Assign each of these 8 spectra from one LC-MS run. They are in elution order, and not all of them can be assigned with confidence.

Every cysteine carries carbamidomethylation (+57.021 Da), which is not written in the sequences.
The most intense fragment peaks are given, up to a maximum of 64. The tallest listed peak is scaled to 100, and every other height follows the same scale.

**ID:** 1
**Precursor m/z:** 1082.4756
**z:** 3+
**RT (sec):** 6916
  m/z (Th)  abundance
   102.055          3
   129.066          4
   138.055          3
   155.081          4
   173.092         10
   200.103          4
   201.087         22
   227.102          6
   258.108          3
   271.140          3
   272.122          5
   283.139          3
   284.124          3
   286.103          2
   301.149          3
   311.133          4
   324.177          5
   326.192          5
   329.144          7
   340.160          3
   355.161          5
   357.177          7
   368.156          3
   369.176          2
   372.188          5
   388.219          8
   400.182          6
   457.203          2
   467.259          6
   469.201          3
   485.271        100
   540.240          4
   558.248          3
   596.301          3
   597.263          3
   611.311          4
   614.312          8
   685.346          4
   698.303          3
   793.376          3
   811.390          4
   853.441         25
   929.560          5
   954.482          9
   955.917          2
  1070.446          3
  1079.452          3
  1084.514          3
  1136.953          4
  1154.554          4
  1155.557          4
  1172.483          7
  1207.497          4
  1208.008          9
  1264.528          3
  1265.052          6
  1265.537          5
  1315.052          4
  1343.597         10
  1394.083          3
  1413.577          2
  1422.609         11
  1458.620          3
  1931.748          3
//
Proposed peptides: {"AEAGAGTGTLAADMDLHCDCAAETPAAEPPSGK via the M+3 peak": 0.90}
Mods: only the fixed ones
Calculated mass: 3241.3962 Da
Bonds covered: 15 of 32
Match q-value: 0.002
Protein match: APC membrane recruitment protein 2 (AMER2, Q8N7J2)
Fragment assignments:
388.219: y4+
485.271: y5+
614.312: y6+
685.346: y7+
853.441: y9+
954.482: y10+
1154.554: y12+
955.917: y18++
1207.497: y23++
201.087: b2+
272.122: b3+
329.144: b4+
400.182: b5+
457.203: b6+
558.248: b7+
1315.052: b27++
467.259: y5-H2O+
596.301: y6-H2O+
1070.446: y20-NH3++
1413.577: y28-NH3++
311.133: b4-H2O+
540.240: b7-H2O+
597.263: b8-H2O+
698.303: b9-H2O+
811.390: b10-H2O+
173.092: a2+
301.149: a4+
372.188: a5+
129.066: internal-AG
200.103: internal-AGA
227.102: internal-EP
258.108: internal-EAG
369.176: internal-PAAE
102.055: imm(E)
1155.557: y12+ isotope
1208.008: y23++ isotope

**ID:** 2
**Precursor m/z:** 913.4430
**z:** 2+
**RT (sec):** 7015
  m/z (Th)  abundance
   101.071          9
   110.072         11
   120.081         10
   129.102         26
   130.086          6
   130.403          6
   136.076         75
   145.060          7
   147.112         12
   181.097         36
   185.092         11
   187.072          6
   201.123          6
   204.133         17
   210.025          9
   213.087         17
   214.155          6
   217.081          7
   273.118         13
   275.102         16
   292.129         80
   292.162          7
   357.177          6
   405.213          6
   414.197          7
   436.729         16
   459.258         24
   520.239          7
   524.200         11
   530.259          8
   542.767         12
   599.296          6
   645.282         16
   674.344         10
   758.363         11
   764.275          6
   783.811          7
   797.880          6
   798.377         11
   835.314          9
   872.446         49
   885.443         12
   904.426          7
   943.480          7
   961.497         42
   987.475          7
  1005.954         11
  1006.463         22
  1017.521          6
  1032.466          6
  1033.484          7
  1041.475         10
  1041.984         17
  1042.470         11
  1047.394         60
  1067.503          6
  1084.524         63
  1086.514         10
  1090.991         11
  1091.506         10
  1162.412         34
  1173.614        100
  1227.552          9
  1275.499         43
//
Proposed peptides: {"ADAVSGQLPDPTTNPSAGK": 0.90}
Mods: none
Calculated mass: 1824.8854 Da
Bonds covered: 9 of 18
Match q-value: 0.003
Protein match: Leucine-rich repeat-containing protein 47 (LRRC47, Q8N1G4)
Cleavage: one end was not made by the enzyme
Fragment assignments:
147.112: y1+
204.133: y2+
459.258: y5+
674.344: y7+
872.446: y9+
436.729: y9++
987.475: y10+
1084.524: y11+
542.767: y11++
187.072: b2+
357.177: b4+
129.102: y1-H2O+
130.086: y1-NH3+
758.363: y8-NH3+
1067.503: y11-NH3+
1033.484: b11-H2O+
273.118: internal-SGQ
414.197: internal-PTTN
101.071: imm(Q)

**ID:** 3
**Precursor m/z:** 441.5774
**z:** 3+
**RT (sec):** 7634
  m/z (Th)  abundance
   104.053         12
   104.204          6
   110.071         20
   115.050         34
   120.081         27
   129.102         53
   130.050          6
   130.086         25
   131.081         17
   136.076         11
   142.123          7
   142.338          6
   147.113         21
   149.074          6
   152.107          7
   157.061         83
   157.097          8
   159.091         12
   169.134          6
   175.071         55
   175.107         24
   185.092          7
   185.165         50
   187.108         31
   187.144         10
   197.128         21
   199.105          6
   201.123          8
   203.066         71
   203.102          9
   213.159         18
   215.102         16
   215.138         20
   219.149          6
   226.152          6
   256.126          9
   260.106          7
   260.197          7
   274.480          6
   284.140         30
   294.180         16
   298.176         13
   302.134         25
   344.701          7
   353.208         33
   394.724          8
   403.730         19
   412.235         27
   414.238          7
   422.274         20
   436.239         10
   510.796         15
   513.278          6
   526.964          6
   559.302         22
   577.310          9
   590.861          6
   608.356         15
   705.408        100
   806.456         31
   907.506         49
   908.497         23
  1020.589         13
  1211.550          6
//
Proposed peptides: {"SDVLTTPWKFK via the M+1 peak": 0.99}
Mods: none
Calculated mass: 1320.7078 Da
Bonds covered: 10 of 10
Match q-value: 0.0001
Protein match: Tyrosine-protein kinase JAK1 (JAK1, P23458)
Fragment assignments:
147.113: y1+
294.180: y2+
422.274: y3+
608.356: y4+
705.408: y5+
353.208: y5++
806.456: y6+
403.730: y6++
907.506: y7+
1020.589: y8+
510.796: y8++
412.235: y10+++
203.066: b2+
302.134: b3+
129.102: y1-H2O+
130.086: y1-NH3+
394.724: y6-H2O++
175.071: a2+
175.107: internal-TT-CO
185.092: internal-TT-H2O
185.165: internal-VL-CO
187.108: internal-DV-CO
187.144: internal-LT-CO
197.128: internal-LT-H2O
199.105: internal-TP
203.102: internal-TT
213.159: internal-VL
215.102: internal-DV
215.138: internal-LT
284.140: internal-PW
513.278: internal-TPWK
559.302: internal-PWKF
120.081: imm(F)
159.091: imm(W)

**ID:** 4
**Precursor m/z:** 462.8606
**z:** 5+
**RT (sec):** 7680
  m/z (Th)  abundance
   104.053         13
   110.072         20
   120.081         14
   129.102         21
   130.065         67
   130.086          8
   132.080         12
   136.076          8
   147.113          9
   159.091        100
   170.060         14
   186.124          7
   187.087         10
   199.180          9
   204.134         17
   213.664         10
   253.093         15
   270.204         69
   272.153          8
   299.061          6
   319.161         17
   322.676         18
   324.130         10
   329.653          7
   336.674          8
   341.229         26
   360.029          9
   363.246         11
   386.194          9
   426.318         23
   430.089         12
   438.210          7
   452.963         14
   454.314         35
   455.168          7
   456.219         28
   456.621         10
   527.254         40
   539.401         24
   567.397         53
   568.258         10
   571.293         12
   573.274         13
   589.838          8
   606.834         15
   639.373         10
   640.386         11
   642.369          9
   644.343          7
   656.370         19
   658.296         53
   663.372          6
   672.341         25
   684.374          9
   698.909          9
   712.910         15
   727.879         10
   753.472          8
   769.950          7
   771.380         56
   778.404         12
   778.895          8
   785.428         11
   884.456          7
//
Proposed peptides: {"LARLIWTSNRNVILMAHDGK via the M+2 peak": 0.99}
Mods: none
Calculated mass: 2307.2634 Da
Bonds covered: 14 of 19
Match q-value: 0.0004
Protein match: WD repeat-containing protein 7 (WDR7, Q9Y4E6)
Fragment assignments:
147.113: y1+
204.134: y2+
319.161: y3+
456.219: y4+
527.254: y5+
658.296: y6+
329.653: y6++
771.380: y7+
386.194: y7++
727.879: y13++
778.404: y14++
341.229: b3+
454.314: b4+
567.397: b5+
753.472: b6+
663.372: b11++
712.910: b12++
129.102: y1-H2O+
130.086: y1-NH3+
186.124: y2-H2O+
438.210: y4-H2O+
426.318: a4+
539.401: a5+
253.093: internal-HD
324.130: internal-AHD
455.168: internal-MAHD
104.053: imm(M)
110.072: imm(H)
159.091: imm(W)

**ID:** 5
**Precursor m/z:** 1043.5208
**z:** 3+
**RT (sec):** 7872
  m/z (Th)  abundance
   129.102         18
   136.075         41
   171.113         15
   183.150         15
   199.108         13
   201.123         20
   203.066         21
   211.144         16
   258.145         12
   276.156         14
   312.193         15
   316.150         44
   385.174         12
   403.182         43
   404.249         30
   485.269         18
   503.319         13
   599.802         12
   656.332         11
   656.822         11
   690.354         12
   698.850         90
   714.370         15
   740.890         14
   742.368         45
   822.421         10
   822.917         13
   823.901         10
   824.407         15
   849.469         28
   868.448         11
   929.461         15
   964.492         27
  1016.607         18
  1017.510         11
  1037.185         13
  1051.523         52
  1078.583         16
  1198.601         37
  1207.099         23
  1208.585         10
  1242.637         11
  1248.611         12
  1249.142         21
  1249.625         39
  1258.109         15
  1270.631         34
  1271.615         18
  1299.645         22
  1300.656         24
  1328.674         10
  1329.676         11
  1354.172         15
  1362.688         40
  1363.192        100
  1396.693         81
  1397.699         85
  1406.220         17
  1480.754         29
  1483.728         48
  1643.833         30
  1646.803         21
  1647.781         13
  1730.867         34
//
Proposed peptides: {"SDISPLTPRESSPLYSPTFSDSTSAVKEK via the M+2 peak": 0.99}
Mods: none
Calculated mass: 3125.5405 Da
Bonds covered: 16 of 28
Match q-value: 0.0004
Protein match: Microtubule-associated protein 1B (MAP1B, P46821)
Fragment assignments:
276.156: y2+
404.249: y3+
503.319: y4+
849.469: y8+
964.492: y9+
1051.523: y10+
1198.601: y11+
599.802: y11++
1299.645: y12+
1396.693: y13+
698.850: y13++
1483.728: y14+
742.368: y14++
1646.803: y15+
823.901: y15++
1207.099: y22++
1362.688: y25++
1406.220: y26++
203.066: b2+
316.150: b3+
403.182: b4+
714.370: b7+
1270.631: b12+
1480.754: b14+
740.890: b14++
1643.833: b15+
822.421: b15++
1730.867: b16+
129.102: y1-H2O+
258.145: y2-H2O+
1248.611: y23-H2O++
1354.172: y25-NH3++
1397.699: y26-NH3++
385.174: b4-H2O+
1242.637: a12+
1037.185: precursor-NH3+++
171.113: internal-AV
183.150: internal-PL-CO
199.108: internal-TP
201.123: internal-IS
211.144: internal-PL
312.193: internal-PLT
136.075: imm(Y)
822.917: b15++ isotope
824.407: y15++ isotope
1300.656: y12+ isotope
1363.192: y25++ isotope

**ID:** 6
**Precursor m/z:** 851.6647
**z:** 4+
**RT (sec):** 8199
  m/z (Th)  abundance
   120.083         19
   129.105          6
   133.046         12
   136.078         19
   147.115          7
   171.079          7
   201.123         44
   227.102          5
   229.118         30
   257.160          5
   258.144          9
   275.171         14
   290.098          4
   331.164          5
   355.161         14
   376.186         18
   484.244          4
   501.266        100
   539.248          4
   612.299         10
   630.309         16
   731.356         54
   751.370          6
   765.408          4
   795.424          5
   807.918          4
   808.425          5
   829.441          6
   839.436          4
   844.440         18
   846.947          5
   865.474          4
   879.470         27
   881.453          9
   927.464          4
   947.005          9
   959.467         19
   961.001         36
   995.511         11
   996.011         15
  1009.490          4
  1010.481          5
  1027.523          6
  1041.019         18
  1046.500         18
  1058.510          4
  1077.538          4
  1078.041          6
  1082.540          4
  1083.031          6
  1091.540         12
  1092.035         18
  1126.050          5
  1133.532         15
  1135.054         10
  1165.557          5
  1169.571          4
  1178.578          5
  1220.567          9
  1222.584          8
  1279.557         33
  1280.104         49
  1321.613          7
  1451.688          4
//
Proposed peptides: {"DLFYVSRPPLARSSPAYCTSSSDITEPEQK via the M+2 peak": 0.99}
Mods: only the fixed ones
Calculated mass: 3400.6245 Da
Bonds covered: 17 of 29
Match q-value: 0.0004
Protein match: Ras/Rap GTPase-activating protein SynGAP (SYNGAP1, Q96PV0)
Fragment assignments:
275.171: y2+
501.266: y4+
630.309: y5+
731.356: y6+
844.440: y7+
959.467: y8+
1046.500: y9+
1133.532: y10+
1220.567: y11+
1321.613: y12+
1009.490: y27+++
1058.510: y28+++
229.118: b2+
376.186: b3+
539.248: b4+
881.453: b7+
795.424: b14++
879.470: b16++
961.001: b17++
1041.019: b18++
1091.540: b19++
1135.054: b20++
1178.578: b21++
257.160: y2-H2O+
258.144: y2-NH3+
484.244: y4-NH3+
612.299: y5-H2O+
1082.540: b19-H2O++
1083.031: b19-NH3++
1126.050: b20-H2O++
1169.571: b21-H2O++
201.123: a2+
227.102: internal-EP
290.098: internal-SSD
355.161: internal-PEQ
1092.035: b19++ isotope

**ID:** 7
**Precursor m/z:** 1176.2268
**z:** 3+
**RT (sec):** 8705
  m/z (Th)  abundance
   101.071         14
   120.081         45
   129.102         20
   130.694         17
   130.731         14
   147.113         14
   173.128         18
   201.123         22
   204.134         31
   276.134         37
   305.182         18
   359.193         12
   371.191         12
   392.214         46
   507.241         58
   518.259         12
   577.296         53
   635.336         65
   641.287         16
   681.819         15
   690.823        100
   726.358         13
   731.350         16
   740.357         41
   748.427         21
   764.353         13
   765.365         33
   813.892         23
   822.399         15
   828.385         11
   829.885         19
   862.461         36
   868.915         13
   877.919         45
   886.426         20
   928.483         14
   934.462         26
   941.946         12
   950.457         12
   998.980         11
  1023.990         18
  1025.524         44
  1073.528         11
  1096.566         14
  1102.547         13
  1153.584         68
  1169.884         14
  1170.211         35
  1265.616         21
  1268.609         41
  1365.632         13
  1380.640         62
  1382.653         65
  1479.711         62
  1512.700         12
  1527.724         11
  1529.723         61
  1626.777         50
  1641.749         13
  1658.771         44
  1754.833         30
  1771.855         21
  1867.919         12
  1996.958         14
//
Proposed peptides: {"VTGTLDANRSSYDVFQLEFNDGAYNIKDSTGK via the M+1 peak": 0.99}
Mods: none
Calculated mass: 3524.6696 Da
Bonds covered: 23 of 31
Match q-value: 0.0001
Protein match: Fascin (FSCN1, Q16658)
Fragment assignments:
147.113: y1+
204.134: y2+
305.182: y3+
392.214: y4+
507.241: y5+
635.336: y6+
862.461: y8+
1025.524: y9+
1096.566: y10+
1153.584: y11+
577.296: y11++
1268.609: y12+
1382.653: y13+
1529.723: y14+
765.365: y14++
1658.771: y15+
829.885: y15++
1771.855: y16+
886.426: y16++
950.457: y17++
1023.990: y18++
1073.528: y19++
201.123: b2+
359.193: b4+
928.483: b9+
1102.547: b11+
1265.616: b12+
1380.640: b13+
690.823: b13++
1479.711: b14+
740.357: b14++
1626.777: b15+
813.892: b15++
1754.833: b16+
877.919: b16++
1867.919: b17+
934.462: b17++
1996.958: b18+
998.980: b18++
129.102: y1-H2O+
1365.632: y13-NH3+
1512.700: y14-NH3+
1641.749: y15-NH3+
941.946: y17-NH3++
681.819: b13-H2O++
731.350: b14-H2O++
868.915: b16-H2O++
173.128: a2+
1169.884: precursor-H2O+++
1170.211: precursor-NH3+++
276.134: internal-FQ
371.191: internal-QLE
518.259: internal-FQLE
101.071: imm(Q)
120.081: imm(F)

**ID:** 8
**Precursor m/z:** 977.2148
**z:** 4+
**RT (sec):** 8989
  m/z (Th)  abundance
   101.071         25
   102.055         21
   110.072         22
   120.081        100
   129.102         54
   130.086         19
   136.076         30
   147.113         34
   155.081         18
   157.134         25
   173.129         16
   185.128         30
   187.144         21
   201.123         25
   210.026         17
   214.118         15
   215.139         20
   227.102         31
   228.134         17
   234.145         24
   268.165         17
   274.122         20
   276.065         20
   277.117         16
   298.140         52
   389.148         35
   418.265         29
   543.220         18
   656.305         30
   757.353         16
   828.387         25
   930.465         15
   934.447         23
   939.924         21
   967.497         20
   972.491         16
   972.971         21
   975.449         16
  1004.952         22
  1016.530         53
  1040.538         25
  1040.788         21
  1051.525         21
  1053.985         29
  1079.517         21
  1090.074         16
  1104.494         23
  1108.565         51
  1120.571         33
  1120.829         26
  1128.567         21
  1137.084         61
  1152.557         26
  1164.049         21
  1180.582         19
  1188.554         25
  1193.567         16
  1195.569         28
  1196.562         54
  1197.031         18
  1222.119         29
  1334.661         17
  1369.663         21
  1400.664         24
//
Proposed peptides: {"ICDPGLTAFEPEALGNLVEGM(+15.99)DFHRFYFENALSK via the M+2 peak": 0.65, "ICDPGLTAFEPEALGNLVEGM(+15.99)DFHRFYFEN(+0.98)ALSK via the M+1 peak": 0.20, "anything else": 0.15}
Protein match: Calcium/calmodulin-dependent protein kinase type II subunit delta (CAMK2D, Q13557)
Fragment assignments under the best match:
147.113: y1+
234.145: y2+
418.265: y4+
1195.569: y20++
1400.664: y24++
274.122: b2+
389.148: b3+
543.220: b5+
656.305: b6+
757.353: b7+
828.387: b8+
975.449: b9+
1104.494: b10+
129.102: y1-H2O+
130.086: y1-NH3+
201.123: y4-NH3++
268.165: internal-PGL
298.140: internal-PEA
102.055: imm(E)
110.072: imm(H)
120.081: imm(F)
136.076: imm(Y)

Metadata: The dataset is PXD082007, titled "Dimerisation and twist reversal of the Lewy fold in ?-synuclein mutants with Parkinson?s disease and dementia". The sample analysed here came from Homo sapiens. Conditions of this sample: material: brain; extract: sarkosyl-insoluble fraction; clinical group: Parkinson's disease; method: label-free LC-MS/MS, Q Exactive Plus. The sample was digested using trypsin. Fragmentation by HCD.